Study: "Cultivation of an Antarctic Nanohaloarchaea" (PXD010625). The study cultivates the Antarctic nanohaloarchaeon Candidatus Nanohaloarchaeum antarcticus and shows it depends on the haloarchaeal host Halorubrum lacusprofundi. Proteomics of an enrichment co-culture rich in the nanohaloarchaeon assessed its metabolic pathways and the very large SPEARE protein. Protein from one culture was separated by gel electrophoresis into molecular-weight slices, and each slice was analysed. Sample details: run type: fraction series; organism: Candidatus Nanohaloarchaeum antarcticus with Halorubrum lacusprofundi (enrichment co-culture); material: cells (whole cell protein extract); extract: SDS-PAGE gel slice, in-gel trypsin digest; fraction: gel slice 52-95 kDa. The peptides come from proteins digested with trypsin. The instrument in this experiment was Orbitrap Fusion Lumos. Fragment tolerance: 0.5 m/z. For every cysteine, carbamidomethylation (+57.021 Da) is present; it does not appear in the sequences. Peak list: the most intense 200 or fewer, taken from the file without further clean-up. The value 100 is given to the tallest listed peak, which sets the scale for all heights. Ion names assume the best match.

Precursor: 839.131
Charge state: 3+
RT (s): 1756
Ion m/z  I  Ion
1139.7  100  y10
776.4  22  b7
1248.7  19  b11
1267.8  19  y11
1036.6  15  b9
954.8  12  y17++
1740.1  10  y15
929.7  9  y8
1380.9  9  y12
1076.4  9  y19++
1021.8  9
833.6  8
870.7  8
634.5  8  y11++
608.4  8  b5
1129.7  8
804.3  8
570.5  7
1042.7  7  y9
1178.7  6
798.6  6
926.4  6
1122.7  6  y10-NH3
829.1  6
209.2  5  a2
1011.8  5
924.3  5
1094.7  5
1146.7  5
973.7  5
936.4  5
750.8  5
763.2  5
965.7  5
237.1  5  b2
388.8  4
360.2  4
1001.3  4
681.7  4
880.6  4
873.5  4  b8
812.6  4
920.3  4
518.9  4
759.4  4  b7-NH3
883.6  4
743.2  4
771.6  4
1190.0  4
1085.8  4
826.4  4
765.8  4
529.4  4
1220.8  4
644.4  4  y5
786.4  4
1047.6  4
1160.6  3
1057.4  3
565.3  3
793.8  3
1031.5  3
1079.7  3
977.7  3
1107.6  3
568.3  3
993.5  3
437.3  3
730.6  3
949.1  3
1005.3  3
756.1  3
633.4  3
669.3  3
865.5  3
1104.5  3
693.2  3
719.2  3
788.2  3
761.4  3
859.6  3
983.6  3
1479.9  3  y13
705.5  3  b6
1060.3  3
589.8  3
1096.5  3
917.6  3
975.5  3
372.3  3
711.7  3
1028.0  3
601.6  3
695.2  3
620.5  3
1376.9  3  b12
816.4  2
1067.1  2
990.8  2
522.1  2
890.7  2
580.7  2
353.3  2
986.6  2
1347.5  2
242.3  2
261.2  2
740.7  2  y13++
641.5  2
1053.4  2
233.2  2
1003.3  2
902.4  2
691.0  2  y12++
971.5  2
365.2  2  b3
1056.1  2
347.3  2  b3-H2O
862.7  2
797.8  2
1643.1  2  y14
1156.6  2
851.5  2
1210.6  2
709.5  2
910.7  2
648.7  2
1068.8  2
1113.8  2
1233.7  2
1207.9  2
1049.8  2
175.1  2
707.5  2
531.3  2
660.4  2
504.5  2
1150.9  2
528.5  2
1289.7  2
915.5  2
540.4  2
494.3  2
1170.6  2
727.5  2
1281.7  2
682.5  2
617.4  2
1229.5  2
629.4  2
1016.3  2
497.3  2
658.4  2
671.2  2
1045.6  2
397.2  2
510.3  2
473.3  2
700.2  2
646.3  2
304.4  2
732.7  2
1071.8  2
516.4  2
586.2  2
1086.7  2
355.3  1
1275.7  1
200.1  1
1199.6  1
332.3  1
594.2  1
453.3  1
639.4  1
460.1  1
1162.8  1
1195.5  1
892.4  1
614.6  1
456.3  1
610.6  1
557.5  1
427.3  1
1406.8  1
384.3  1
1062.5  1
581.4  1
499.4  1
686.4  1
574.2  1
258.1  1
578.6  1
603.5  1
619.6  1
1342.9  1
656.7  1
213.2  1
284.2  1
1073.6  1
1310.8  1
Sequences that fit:
1. HVQENPAPYVIKPLGEVQNVKR | 99%
PTMs: none | Monoisotopic mass: 2514.3707 Da | Explained intensity: 39% | Bonds covered: 13 of 21 | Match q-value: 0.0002 | Neutral mass: 2514.371 Da